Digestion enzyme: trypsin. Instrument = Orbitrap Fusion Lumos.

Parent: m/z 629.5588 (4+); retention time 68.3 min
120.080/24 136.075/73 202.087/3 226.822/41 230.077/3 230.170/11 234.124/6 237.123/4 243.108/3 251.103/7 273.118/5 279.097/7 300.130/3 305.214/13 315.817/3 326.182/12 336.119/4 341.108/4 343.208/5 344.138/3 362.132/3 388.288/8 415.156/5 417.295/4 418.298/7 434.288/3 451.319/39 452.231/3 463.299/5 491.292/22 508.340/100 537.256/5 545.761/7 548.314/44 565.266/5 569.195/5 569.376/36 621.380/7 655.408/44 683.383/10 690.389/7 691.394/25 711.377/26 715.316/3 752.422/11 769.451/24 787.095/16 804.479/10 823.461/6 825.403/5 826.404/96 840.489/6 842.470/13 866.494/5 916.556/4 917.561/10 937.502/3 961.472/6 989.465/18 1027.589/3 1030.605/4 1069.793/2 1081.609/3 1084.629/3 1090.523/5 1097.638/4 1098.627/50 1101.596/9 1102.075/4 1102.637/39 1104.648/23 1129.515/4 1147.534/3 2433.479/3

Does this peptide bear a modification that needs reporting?
Yes. Modification(s): a TMTpro tag on the N-terminus and a TMTpro tag on K17.

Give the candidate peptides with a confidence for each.
(tmtpro)-WGYDYTGNADNNANFGK(tmtpro)
P(correct): 99%

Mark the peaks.
120.080 imm. F
136.075 imm. Y
230.077 int. DN
243.108 int. GNA
251.103 int. YD-CO
273.118 int. TGN
279.097 int. YD
300.130 int. NNA
305.214 cleaved tag
336.119 int. GYD
415.156 int. NADN
434.288 y1-NH3
451.319 y1
463.299 a1
491.292 b1
508.340 y2
548.314 b2
655.408 y3
683.383 a3
711.377 b3
752.422 y4-NH3
769.451 y4
823.461 y5-NH3
826.404 b4
840.489 y5
937.502 y6-NH3
961.472 a5
989.465 b5
1090.523 b6
1129.515 b7-H2O
1147.534 b7
Looks chimeric with: (tmtpro)-IASDLLPAR, charge 2, m/z 630.38; its peaks: y3 343.208, y5 569.376, b4 691.394, b5 804.479, y8 842.470, b6 917.561